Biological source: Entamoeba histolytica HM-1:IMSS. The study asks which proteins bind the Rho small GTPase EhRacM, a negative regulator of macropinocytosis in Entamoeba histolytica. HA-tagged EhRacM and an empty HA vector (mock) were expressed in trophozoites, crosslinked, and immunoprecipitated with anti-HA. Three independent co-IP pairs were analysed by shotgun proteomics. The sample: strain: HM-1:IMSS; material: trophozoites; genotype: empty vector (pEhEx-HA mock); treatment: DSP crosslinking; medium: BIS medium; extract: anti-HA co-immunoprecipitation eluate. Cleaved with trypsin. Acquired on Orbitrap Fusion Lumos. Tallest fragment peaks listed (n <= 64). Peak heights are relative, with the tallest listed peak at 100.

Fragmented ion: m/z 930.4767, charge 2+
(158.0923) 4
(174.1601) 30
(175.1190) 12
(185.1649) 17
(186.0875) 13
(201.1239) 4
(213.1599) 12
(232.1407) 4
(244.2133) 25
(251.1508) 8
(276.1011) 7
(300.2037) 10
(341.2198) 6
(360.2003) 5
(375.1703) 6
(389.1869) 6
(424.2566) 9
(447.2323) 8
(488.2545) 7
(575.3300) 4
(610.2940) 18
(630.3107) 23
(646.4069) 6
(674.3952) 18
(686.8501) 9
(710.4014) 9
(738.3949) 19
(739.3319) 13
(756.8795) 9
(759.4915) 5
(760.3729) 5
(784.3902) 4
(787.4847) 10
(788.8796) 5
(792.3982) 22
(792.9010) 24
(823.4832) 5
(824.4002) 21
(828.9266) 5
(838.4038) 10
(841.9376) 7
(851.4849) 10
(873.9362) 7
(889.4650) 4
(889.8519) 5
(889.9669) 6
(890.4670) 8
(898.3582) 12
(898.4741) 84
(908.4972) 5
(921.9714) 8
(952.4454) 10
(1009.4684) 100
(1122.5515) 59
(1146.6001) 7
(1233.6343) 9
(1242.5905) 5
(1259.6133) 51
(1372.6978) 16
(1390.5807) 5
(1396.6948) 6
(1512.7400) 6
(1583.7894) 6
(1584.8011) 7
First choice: IVAGM[Oxidation]LHLGNVEYSQGR - very high, 99%
Modifications: oxidation on M5; Theoretical neutral mass: 1858.9360 Da; Mass error: +1.5 ppm; Matched intensity: 83%; Bonds covered: 16 of 16; Source protein: Myosin heavy chain (EHI_110180, C4LU72); Protein positions: 369-385; Neutral mass: 1858.939 Da
What each peak is: 158.09 -> y1-NH3, 175.12 -> y1, 185.16 -> a2, 186.09 -> QG internal, 213.16 -> b2, 232.14 -> y2, 251.15 -> LH internal, 276.10 -> AGM[Oxidation] internal, 341.22 -> b4, 360.20 -> y3, 375.17 -> VAGM[Oxidation] internal, 389.19 -> AGM[Oxidation]L internal, 424.26 -> b5-CH4SO, 447.23 -> y4, 488.25 -> b5, 610.29 -> y5, 630.31 -> y11++, 674.40 -> b7-CH4SO, 686.85 -> y12++, 710.40 -> a7, 738.39 -> b7, 739.33 -> y6, 756.88 -> y14-CH4SO++, 760.37 -> y13++, 787.48 -> b8-CH4SO, 788.88 -> y14++, 792.40 -> y15-CH4SO++, 792.90 -> y15-CH4SO++ 13C, 823.48 -> a8, 824.40 -> y15++, 838.40 -> y7, 841.94 -> y16-CH4SO++, 851.48 -> b8, 873.94 -> y16++, 898.47 -> p-CH4SO++, 908.50 -> b9, 921.97 -> p-NH3++, 952.45 -> y8, 1009.47 -> y9, 1122.55 -> y10, 1233.63 -> b12-NH3, 1242.59 -> y11-NH3, 1259.61 -> y11, 1372.70 -> y12, 1396.69 -> b13-NH3, 1583.79 -> y15-CH4SO, 1584.80 -> y15-CH4SO 13C